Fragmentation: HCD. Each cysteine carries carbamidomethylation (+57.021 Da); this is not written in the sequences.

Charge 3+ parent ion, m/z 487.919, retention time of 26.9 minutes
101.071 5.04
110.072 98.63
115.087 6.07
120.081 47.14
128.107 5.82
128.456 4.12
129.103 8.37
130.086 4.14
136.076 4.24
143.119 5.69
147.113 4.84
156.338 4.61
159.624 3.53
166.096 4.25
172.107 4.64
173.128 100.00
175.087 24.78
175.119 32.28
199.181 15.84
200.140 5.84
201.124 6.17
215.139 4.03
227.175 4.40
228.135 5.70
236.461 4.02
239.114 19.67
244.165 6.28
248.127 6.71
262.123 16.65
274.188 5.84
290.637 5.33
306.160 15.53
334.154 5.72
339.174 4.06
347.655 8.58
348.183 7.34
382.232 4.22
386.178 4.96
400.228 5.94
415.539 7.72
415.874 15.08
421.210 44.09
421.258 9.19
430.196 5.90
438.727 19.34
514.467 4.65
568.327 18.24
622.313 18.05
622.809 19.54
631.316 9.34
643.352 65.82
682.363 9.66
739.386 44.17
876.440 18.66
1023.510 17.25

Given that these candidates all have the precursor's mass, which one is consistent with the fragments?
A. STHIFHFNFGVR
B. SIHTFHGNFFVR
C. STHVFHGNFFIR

B fits best. Matching b and y ions: 6 for A, 11 for B and 1 for C.

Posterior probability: 0.99
Identified fragments:
110.072 → H immonium
120.081 → F immonium
173.128 → a2
175.119 → y1
201.124 → b2
239.114 → HT internal
274.188 → y2
421.210 → y10³⁺
421.258 → y3
438.727 → y7²⁺
568.327 → y4
622.313 → y10-H2O²⁺
622.809 → y10-NH3²⁺
631.316 → y10²⁺
682.363 → y5
739.386 → y6
876.440 → y7
1023.510 → y8